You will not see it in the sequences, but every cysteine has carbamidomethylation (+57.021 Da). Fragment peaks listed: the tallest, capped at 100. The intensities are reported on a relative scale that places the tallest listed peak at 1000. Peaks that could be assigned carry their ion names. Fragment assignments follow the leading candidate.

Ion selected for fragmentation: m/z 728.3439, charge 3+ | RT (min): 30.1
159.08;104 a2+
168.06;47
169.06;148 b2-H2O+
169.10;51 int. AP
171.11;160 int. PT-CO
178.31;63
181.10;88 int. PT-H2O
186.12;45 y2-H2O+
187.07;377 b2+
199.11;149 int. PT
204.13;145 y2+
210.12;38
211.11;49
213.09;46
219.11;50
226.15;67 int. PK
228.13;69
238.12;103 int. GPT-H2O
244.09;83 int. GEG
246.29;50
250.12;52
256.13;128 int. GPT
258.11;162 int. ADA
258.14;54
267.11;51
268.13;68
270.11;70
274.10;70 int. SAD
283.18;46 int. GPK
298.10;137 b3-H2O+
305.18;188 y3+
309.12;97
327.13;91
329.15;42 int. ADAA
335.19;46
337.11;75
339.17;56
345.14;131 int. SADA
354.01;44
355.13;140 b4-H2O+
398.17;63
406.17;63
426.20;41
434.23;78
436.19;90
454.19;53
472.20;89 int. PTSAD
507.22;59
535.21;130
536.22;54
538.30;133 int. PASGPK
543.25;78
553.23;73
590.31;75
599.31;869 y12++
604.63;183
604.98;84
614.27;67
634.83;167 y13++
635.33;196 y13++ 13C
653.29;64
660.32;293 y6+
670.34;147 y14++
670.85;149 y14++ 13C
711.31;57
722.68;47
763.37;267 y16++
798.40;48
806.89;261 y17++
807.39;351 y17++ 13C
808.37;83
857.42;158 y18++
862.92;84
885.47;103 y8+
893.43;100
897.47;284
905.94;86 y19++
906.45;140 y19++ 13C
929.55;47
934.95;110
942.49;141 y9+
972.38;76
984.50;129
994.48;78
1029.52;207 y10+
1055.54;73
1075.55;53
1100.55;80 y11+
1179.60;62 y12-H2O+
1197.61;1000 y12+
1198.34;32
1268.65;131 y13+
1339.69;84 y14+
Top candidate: EGEGPTSADAAPASGPKPEETGK [99%]
PTMs: none
Elemental formula: C90H143N25O38
Calculated mass: 2182.0026 Da
Error: +3.3 ppm
Matched intensity: 68%
Bond coverage: 15 of 22
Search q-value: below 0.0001
Protein: Neuromodulin (GAP43, A0A6J2C9D1)
Position in protein: 82-104
Species: Zalophus californianus
Residues whose order the peaks leave open: E1-G2, E3-G4, A8-D9, P16-K17, P18-E20, G22-K23

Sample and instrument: The analysed material came from Zalophus californianus. Conditions of this sample: material: cerebrospinal fluid; setting: stranded animals in rehabilitation, collected post-mortem. Proteins were digested with trypsin. The instrument in this experiment was Orbitrap Fusion Lumos.